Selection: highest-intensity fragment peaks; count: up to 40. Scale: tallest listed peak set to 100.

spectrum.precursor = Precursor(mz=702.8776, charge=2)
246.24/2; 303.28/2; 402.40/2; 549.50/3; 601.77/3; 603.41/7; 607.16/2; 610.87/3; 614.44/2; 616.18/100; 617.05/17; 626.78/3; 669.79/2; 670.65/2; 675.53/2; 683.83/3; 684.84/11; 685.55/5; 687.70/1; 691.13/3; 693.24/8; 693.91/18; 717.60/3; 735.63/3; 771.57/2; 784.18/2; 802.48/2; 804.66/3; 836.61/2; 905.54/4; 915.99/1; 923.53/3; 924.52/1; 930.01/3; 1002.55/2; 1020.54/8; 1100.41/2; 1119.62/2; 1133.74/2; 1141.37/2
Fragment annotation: y2 246.24 | y5 603.41 | y6 717.60 | y7 804.66 | y8 905.54 | y9 1020.54 | y11++ 610.87 | b8 802.48 | y9-H2O 1002.55 | parent-H2O++ 693.91
What it could be:
- IATVDTSNPFIAR (0.99)
Cleavages seen: 7 of 12; Order taken from the database: I1-A2, T3-V4, P9-I11, A12-R13

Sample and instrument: Species listed for the study: Bathymodiolus thermophilus and Bathymodiolus azoricus. Sample conditions: material: gill tissue. Digested with trypsin. Fragments were measured at unit resolution, so match them within 0.5 m/z.